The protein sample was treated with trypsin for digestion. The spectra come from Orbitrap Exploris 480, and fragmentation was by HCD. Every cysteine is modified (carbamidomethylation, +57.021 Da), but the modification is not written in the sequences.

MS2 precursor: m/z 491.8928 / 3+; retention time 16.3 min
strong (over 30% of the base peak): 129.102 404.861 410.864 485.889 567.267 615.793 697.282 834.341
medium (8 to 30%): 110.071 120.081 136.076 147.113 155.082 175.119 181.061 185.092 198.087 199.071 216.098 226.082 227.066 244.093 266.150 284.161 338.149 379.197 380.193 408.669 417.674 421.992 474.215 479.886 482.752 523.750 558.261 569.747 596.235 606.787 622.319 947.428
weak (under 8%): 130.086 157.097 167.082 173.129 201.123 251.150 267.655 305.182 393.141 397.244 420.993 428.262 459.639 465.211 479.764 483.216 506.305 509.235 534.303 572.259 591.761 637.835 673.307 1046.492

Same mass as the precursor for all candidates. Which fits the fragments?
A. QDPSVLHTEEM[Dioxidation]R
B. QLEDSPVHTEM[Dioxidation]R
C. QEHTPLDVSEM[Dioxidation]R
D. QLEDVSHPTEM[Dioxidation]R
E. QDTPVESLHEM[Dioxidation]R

Answer: A
Ion matches (b and y): 14 for A, 3 for B, 4 for C, 3 for D and 5 for E.

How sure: highly likely
Fragment ions:
y1: 175.119
y2: 338.149
y4: 596.235
y5: 697.282
y6: 834.341
y6++: 417.674
y7: 947.428
y7++: 474.215
y8: 1046.492
y8++: 523.750
y9++: 567.267
y10++: 615.793
y10+++: 410.864
y11++: 673.307
b2: 244.093
y6-H2O++: 408.669
y7-H2O++: 465.211
y9-H2O++: 558.261
y10-H2O++: 606.787
b2-H2O: 226.082
b2-NH3: 227.066
b5-H2O: 509.235
b6-H2O: 622.319
b7-H2O++: 380.193
a2: 216.098
parent-H2O+++: 485.889
int. PS-CO: 157.097
int. PS-H2O: 167.082
int. PS: 185.092
int. LH: 251.150
int. PSV-H2O: 266.150
int. PSV: 284.161
int. PSVL: 397.244
int. PSVLH: 534.303
H immonium: 110.071